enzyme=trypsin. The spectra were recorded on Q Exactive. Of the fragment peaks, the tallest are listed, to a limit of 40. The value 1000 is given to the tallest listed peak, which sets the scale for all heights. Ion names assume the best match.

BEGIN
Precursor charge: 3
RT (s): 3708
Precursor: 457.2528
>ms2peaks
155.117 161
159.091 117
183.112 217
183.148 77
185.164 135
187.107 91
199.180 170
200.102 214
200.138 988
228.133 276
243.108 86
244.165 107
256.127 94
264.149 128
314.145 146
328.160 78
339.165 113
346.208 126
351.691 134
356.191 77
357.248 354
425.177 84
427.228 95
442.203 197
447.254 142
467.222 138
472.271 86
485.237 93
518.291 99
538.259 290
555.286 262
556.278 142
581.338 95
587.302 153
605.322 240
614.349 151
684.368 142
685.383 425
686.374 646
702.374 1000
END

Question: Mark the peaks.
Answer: 346.208 = y4; 447.254 = y5 +T; 518.291 = y6 +A; 605.322 = y7 +S; 702.374 = y8 +P; 351.691 = y8(2+); 200.102 = b3 +GAA; 328.160 = b4 +Q; 442.203 = b5 +N; 555.286 = b6 +I; 200.138 = y2-18; 684.368 = y8-18; 425.177 = b5-17; 538.259 = b6-17; 256.127 = internal PSA; 314.145 = internal AQN; 356.191 = internal QNI; 427.228 = internal AQNI

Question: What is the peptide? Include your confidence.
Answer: GAAQNIIPSATGAAK [99%]

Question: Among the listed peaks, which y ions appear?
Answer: y4, y5, y6, y7 and y8.

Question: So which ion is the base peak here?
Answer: For m/z 702.374, the assignment is y8: the last 8 residues (PSATGAAK), charge 1+.

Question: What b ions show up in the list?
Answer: b3, b4, b5 and b6.

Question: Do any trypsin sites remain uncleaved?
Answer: Zero missed sites.